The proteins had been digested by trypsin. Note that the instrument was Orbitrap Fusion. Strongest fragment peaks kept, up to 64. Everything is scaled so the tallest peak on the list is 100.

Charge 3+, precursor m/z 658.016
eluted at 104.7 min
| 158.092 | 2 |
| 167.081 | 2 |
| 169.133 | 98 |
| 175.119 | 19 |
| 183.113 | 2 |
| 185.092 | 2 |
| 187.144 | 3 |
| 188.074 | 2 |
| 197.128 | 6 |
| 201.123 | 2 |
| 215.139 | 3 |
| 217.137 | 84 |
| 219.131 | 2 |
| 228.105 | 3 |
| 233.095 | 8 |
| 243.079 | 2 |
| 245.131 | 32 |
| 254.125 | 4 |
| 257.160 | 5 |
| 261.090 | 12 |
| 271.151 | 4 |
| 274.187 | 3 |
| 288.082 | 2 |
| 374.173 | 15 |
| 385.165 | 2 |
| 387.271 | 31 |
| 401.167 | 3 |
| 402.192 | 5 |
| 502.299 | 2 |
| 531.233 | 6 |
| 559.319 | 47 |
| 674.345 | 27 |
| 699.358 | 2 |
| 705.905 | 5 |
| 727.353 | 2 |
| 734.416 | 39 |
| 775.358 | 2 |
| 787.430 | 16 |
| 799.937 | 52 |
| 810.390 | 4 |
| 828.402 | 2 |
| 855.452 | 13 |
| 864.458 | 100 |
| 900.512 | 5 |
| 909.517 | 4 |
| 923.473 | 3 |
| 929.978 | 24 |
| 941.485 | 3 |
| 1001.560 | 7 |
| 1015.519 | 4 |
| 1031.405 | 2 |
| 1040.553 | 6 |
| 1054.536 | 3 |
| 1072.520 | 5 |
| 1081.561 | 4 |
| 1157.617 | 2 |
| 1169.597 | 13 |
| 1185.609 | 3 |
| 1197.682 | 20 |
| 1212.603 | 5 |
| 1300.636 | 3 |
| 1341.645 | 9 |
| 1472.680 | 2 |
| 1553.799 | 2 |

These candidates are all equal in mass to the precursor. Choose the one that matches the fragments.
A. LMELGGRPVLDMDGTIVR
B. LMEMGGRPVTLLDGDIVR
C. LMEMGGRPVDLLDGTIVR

(B)
Matches (b and y ions) = 8 for A, 20 for B and 13 for C.

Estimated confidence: 99%
Fragment assignments: 158.092 [y_1-NH3], 169.133 [internal-PV-CO], 175.119 [y_1], 183.113 [internal-VT-H2O], 187.144 [internal-TL-CO], 197.128 [internal-PV], 201.123 [internal-VT], 215.139 [internal-TL], 217.137 [a_2], 233.095 [internal-ME-CO], 243.079 [internal-ME-H2O], 245.131 [b_2], 257.160 [y_2-NH3], 261.090 [internal-ME], 271.151 [internal-GGR], 274.187 [y_2], 288.082 [internal-DGD], 374.173 [b_3], 387.271 [y_3], 401.167 [internal-LDGD], 402.192 [internal-MGGR], 502.299 [y_4], 559.319 [y_5], 674.345 [y_6], 705.905 [y_13++], 734.416 [y_14++], 775.358 [b_7], 787.430 [y_7], 799.937 [y_15++], 855.452 [y_16-H2O++], 864.458 [y_16++], 900.512 [y_8], 929.978 [y_17++], 1001.560 [y_9], 1072.520 [b_10], 1157.617 [a_11], 1185.609 [b_11], 1197.682 [y_11]